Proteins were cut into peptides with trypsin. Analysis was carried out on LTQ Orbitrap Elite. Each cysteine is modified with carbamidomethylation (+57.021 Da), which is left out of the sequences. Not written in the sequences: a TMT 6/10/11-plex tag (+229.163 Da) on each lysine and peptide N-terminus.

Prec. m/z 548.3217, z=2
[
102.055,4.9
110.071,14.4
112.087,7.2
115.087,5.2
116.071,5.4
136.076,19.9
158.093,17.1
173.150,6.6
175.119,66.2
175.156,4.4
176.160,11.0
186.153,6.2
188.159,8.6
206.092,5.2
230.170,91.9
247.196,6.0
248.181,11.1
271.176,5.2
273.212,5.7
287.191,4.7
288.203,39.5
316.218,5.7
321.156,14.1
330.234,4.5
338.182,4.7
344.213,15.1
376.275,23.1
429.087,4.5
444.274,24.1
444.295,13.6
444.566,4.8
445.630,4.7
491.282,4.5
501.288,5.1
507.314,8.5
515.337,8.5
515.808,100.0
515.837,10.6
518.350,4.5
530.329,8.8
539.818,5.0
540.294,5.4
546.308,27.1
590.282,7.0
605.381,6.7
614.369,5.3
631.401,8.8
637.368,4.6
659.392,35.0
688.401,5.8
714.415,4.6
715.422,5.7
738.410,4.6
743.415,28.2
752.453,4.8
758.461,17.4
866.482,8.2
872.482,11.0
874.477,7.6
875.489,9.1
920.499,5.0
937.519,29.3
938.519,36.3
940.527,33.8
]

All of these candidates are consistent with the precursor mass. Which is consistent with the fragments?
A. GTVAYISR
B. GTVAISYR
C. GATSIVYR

Option C, GATSIVYR.

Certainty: 0.99
Fragment annotation:
ion	m/z
y1	175.119
y2	338.182
y5	637.368
y6	738.410
b1	287.191
b4	546.308
b5	659.392
b6	758.461
y1-NH3	158.093
y2-NH3	321.156
a2	330.234
a5	631.401
imm R-NH3	112.087
imm Y	136.076
cleaved tag	230.170